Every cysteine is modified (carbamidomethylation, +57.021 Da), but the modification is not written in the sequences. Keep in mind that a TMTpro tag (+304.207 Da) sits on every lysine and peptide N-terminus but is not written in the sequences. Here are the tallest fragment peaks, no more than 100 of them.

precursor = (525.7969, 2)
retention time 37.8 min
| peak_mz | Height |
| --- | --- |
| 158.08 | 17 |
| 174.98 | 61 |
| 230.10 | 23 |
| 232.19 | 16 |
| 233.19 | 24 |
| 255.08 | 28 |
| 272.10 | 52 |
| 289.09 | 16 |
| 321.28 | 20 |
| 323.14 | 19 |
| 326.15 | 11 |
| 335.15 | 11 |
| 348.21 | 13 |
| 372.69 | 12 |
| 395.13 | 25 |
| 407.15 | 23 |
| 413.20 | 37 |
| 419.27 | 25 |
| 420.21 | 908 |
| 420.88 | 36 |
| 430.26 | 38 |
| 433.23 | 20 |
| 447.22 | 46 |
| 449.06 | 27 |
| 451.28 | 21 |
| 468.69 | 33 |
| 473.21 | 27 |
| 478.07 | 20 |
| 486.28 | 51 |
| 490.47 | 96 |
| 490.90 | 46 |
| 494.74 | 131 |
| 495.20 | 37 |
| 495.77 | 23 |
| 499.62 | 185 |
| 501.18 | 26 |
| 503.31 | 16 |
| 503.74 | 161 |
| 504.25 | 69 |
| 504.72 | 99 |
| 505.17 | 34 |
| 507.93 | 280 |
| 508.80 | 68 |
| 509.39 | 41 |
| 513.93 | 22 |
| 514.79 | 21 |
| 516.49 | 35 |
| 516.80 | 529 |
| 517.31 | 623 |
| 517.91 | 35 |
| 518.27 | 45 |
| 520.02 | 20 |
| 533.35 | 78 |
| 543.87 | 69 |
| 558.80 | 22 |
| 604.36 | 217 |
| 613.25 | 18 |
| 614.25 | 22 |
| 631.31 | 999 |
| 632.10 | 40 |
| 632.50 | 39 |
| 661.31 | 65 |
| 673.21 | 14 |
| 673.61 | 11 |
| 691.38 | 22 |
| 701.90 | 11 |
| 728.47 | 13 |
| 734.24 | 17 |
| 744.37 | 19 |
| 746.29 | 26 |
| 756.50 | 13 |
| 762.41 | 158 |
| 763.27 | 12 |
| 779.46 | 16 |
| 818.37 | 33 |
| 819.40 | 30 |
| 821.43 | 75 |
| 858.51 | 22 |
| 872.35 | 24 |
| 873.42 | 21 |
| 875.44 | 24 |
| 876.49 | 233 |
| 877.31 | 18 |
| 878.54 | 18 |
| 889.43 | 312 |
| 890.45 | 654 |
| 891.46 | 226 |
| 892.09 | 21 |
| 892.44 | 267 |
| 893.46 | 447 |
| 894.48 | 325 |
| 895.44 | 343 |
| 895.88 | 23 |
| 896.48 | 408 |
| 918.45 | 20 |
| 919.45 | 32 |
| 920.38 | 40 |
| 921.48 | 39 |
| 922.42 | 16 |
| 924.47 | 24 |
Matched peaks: 447.22 [y4] | 631.31 [y6 +LA] | 420.21 [b1 +D] | 533.35 [b2 +L] | 604.36 [b3 +A] | 691.38 [b4 +S] | 762.41 [b5 +A] | 876.49 [b6 +N] | 272.10 [y2-NH3] | 858.51 [b6-H2O] | 516.80 [parent-H2O++] | 763.27 [b5 13C] | 877.31 [b6 13C]
Leading candidate: DLASANR (0.99)
Modified residues: only the fixed ones
Chemical formula: C37[13C]7H76N12[15N]2O15
Monoisotopic mass: 1049.5790 Da
Error: +0.2 ppm
Share of listed intensity explained: 33%
Bonds covered: 6 of 6
Measured neutral mass: 1049.579 Da

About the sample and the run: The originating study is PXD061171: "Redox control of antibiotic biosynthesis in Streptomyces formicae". The sample originates from Streptomyces formicae. Recorded for this sample: material: whole-cell biomass; medium: SFM agar; time: 5 days growth. Proteins were cut into peptides with trypsin. Recorded with CID fragmentation (instrument: Orbitrap Eclipse). Fragment tolerance: 0.5 m/z.